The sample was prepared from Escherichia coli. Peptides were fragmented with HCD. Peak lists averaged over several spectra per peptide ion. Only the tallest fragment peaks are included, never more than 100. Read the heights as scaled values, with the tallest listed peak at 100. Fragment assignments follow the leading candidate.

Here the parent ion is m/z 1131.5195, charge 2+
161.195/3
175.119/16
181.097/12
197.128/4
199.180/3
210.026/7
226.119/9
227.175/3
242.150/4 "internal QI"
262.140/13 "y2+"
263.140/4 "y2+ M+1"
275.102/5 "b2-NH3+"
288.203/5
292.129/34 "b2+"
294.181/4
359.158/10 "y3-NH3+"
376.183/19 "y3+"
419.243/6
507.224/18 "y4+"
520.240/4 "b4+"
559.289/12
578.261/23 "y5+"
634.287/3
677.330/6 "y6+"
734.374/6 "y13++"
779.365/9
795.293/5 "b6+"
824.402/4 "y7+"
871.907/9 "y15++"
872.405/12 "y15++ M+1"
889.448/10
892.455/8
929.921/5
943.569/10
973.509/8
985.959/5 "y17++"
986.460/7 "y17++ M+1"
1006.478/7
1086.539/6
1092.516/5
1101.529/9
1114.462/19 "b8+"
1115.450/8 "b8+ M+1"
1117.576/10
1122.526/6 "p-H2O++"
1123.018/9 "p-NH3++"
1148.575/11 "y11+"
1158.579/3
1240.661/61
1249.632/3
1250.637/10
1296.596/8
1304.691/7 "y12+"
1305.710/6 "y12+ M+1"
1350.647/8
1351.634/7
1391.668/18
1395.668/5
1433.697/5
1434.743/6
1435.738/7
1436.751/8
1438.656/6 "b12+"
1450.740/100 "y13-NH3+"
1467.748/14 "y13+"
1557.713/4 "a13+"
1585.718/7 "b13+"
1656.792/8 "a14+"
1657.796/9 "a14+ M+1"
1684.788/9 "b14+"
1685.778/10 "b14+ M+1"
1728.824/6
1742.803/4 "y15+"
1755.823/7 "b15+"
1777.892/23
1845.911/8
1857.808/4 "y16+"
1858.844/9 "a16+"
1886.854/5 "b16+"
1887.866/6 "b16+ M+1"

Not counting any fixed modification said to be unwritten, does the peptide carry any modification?
Yes, list carbamidomethylation on C5.

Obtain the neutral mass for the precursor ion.
It comes to 2261.024 Da, via (m/z − 1.00728) × 2.

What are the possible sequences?
YQIDC[+57.0215]DYRPGGLFVAMNDK, 99%

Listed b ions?
b2, b4, b6, b8, b12, b13, b14, b15 and b16.

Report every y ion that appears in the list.
y2, y3, y4, y5, y6, y7, y11, y12, y13, y15, y16 and y17.